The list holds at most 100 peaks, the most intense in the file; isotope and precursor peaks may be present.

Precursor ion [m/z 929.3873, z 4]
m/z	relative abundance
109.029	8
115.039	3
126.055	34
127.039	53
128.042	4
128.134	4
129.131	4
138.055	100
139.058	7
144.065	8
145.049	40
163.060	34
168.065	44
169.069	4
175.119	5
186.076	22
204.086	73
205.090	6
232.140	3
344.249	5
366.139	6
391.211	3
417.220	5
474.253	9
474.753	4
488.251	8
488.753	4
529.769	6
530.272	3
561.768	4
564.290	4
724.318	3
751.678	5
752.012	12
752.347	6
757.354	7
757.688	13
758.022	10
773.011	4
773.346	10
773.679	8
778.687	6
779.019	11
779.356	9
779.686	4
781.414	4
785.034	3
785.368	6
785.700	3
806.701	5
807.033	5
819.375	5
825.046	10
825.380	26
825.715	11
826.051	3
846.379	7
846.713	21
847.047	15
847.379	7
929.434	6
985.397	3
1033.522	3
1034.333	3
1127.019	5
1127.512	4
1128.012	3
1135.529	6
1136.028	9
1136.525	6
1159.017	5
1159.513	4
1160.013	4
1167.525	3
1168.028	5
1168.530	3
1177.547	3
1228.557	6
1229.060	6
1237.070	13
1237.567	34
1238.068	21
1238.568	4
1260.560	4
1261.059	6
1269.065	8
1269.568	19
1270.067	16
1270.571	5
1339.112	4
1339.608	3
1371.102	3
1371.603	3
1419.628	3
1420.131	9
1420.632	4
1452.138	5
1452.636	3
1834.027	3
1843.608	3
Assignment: [TMT6plex]-RHEEGHM[Oxidation]LN[Glycan:HexNAc2Hex6]C[Carbamidomethyl]TC[Carbamidomethyl]FGQGR via the M+2 peak
Chance of being right: 0.90
Modified residues: a TMT 6/10/11-plex tag on the N-terminus, oxidation on M7, an N-glycan of composition HexNAc2Hex6 on N9, carbamidomethylation on C10 and carbamidomethylation on C12; Monoisotopic mass: 3711.5172 Da; Source protein: Fibronectin (Fn1, P11276); Residues: 534-550; Taxon: Mus musculus; Stretches of unproven order: R1-E4, G5-H6, L8-N9, C10-T11, G14-Q15
Fragment assignments: 138.055 (ox HexNAc fragment), 204.086 (ox HexNAc), 168.065 (ox HexNAc-2H2O), 186.076 (ox HexNAc-H2O), 846.713 (Y1+++ isotope), 1269.568 (Y1++ isotope), 1270.067 (Y1++ 2nd isotope), 847.047 (Y1+++ 2nd isotope), 779.019 (Y0+++ isotope), 779.356 (Y0+++ 2nd isotope), 1269.065 (Y1++), 144.065 (ox HexNAc fragment), 488.251 (b6++), 846.379 (Y1+++), 847.379 (Y1+++ 3rd isotope), 139.058 (ox HexNAc fragment isotope), 366.139 (ox HexHexNAc), 205.090 (ox HexNAc isotope), 778.687 (Y0+++), 1168.028 (Y0++ isotope), 417.220 (y4), 175.119 (y1), 1270.571 (Y1++ 3rd isotope), 129.131 (tag reporter), 488.753 (b6++ isotope), 128.134 (tag reporter), 169.069 (ox HexNAc-2H2O isotope), 561.768 (b7++), 564.290 (y5), 781.414 (b4), 779.686 (Y0+++ 3rd isotope), 232.140 (y2), 1167.525 (Y0++), 985.397 (y8), 724.318 (y6), 1168.530 (Y0++ 2nd isotope), 391.211 (b4++)

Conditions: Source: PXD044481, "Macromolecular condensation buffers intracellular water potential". The sample under study is from Mus musculus. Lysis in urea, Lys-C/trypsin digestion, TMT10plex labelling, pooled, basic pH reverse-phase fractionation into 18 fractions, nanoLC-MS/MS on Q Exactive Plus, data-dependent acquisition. Conditions of this sample: material: primary lung fibroblasts; tmt channels: control, hypoosmotic, hyperosmotic, low temperature, high temperature (duplicates) mixed in one run. The peptides come from proteins digested with trypsin. Fragmentation = HCD.